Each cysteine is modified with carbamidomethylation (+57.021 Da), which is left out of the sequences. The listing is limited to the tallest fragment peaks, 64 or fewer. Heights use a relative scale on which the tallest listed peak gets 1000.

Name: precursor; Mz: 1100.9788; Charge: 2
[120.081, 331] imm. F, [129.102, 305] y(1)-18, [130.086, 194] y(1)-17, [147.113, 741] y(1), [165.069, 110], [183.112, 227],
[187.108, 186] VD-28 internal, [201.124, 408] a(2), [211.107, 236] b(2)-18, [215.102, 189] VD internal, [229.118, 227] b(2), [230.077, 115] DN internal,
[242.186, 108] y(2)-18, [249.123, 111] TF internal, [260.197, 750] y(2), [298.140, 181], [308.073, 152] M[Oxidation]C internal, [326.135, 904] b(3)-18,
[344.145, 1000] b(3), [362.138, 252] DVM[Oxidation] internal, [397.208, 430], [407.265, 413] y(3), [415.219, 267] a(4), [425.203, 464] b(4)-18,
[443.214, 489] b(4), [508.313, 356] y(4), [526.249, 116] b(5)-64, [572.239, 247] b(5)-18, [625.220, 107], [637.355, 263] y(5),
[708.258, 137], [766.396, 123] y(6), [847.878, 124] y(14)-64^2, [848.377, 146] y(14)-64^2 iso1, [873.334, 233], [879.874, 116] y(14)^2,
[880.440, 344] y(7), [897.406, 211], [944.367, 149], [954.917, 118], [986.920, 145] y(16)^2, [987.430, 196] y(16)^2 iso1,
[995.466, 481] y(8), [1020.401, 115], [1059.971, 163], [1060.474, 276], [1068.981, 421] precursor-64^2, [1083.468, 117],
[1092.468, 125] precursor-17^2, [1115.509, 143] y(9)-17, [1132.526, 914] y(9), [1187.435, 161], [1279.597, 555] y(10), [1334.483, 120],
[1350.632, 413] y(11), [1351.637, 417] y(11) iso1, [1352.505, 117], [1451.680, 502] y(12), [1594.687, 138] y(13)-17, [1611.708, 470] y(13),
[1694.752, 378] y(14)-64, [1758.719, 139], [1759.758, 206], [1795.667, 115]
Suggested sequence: EVDVM[Oxidation]CTAFHDNEETFLK
Match probability: 99%
Calculated mass: 2199.9453 Da; Precursor error: -1.0 ppm; Share of listed intensity explained: 81%; From protein: Albumin (ALB, P02768); Species: Homo sapiens; Neutral mass: 2199.943 Da; Order not fixed by the main ion series: E1-V2

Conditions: This one is from Homo sapiens. Sample conditions: clinical group: histologically normal; time: fetal; material: gut; extract: basic reversed-phase peptide fractionation; method: basic reversed-phase fractionation, LTQ Orbitrap Elite; fraction: 04. Acquired with HCD fragmentation.